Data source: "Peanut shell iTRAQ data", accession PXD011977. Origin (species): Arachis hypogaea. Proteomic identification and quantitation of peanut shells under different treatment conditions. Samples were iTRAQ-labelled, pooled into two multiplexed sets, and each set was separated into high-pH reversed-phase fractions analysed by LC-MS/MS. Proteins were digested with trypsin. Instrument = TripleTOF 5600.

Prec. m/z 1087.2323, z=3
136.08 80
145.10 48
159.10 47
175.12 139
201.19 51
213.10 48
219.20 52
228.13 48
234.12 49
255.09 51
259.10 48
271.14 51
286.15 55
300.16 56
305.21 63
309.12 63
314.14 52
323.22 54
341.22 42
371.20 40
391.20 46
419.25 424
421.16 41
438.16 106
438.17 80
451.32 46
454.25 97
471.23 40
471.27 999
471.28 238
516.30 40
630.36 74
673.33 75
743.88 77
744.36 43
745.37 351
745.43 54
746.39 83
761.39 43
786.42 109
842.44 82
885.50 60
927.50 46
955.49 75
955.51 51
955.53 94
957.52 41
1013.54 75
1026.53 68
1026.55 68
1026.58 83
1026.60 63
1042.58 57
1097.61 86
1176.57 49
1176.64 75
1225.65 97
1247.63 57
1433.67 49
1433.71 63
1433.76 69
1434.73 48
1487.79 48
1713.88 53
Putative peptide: (itraq8)-NPNDPLAAQNFQVLGEAYQVLSDPAQR
Reliability: very high, 99%
Other possibilities: none found
Calculated mass: 3258.6576 Da; Cleavages seen: 17 of 26; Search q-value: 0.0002; Order not fixed by the main ion series: N10-V13, G15-E16, A17-Y18, Q19-V20, S22-D23, P24-Q26
Identified fragments:
136.08 → immonium Y
175.12 → y1
228.13 → internal-QV
271.14 → internal-AAQ
286.15 → y2-NH3
341.22 → internal-QVL
391.20 → internal-YQV
419.25 → b1
454.25 → y4-NH3
471.27 → y4
516.30 → b2
630.36 → b3
673.33 → y6
745.37 → b4
786.42 → y7
842.44 → b5
955.51 → b6
1013.54 → y9
1026.55 → b7
1097.61 → b8
1225.65 → b9
1247.63 → y11
1433.71 → y13
1713.88 → b13